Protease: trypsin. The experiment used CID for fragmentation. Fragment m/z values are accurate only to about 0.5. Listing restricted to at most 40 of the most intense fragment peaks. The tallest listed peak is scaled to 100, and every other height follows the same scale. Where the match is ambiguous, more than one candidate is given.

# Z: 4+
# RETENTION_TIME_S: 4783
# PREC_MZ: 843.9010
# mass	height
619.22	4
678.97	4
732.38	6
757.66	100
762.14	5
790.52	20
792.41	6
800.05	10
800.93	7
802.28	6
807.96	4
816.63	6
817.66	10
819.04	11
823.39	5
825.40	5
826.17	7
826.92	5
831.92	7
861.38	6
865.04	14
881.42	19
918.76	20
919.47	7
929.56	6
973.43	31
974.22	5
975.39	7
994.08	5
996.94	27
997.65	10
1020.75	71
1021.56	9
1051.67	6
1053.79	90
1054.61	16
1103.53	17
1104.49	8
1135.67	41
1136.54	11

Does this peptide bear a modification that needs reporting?
No reportable modification.

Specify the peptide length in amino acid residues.
31 residues.

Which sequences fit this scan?
DVVAAYLEGGKPADEEGAEDAFELLHEVNER (99%)

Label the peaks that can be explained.
- y11++, 678.97
- y15++, 865.04
- y16++, 929.56
- y17++, 994.08
- y18++, 1051.67
- y20++, 1135.67
- y20+++, 757.66
- y21+++, 800.05
- y22+++, 819.04
- y24+++, 881.42
- y26+++, 973.43
- y27+++, 996.94
- y28+++, 1020.75
- y29+++, 1053.79
- b6, 619.22
- b7, 732.38
- b8, 861.38
- b10, 975.39
- b11, 1103.53
- b11 isotope, 1104.49

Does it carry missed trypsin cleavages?
It has none.

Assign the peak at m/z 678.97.
The signal at m/z 678.97 corresponds to y11++, namely the last 11 residues (AFELLHEVNER), charge 2+.

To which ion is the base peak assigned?
m/z 757.66 is assigned as y20+++, that is, the last 20 residues (PADEEGAEDAFELLHEVNER), charge 3+.